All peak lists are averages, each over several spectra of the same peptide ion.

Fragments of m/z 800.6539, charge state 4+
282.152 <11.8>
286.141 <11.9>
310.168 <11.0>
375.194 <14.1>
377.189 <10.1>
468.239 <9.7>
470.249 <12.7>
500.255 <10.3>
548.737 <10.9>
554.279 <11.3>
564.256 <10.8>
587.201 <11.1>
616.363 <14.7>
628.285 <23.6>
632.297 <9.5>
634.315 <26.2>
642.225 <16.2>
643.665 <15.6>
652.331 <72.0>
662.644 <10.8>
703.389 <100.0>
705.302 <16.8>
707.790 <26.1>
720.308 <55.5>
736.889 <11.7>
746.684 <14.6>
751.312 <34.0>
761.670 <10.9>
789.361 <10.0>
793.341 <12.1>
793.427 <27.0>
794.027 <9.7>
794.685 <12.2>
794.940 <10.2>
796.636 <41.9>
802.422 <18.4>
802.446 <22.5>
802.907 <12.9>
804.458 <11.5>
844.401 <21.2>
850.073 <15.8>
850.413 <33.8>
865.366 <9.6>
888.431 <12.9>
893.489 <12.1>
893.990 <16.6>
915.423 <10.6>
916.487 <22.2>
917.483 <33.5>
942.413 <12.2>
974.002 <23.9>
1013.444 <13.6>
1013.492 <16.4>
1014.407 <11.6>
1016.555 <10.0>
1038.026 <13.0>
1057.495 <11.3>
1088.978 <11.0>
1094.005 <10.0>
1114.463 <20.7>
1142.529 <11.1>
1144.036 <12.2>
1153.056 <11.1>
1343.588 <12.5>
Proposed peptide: KEHASVPFDDQC[Carbamidomethyl]SILEKEAVNVSLENLK (fairly confident)
Intensity explained: 43%; Order not fixed by the main ion series: K1-V6, F8-C12, E16-E18, A19-V20, L24-K28
Peaks accounted for: y6 (703.389); b6 (652.331); b13++ (751.312); y22+++ isotope (850.413); y14++ (793.427); b6-H2O (634.315); b12++ (707.790); y7 (802.446); y8 (916.487); y16++ isotope (893.990); y22+++ (850.073); y5 (616.363); b7++ (375.194); LENL internal (470.249); y20-NH3++ (1144.036); y16++ (893.489); y13++ (736.889); b18++ (1057.495); b20++ (1142.529); b3-H2O (377.189)

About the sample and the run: The specimen is from Zea mays. Fragmentation method: CID.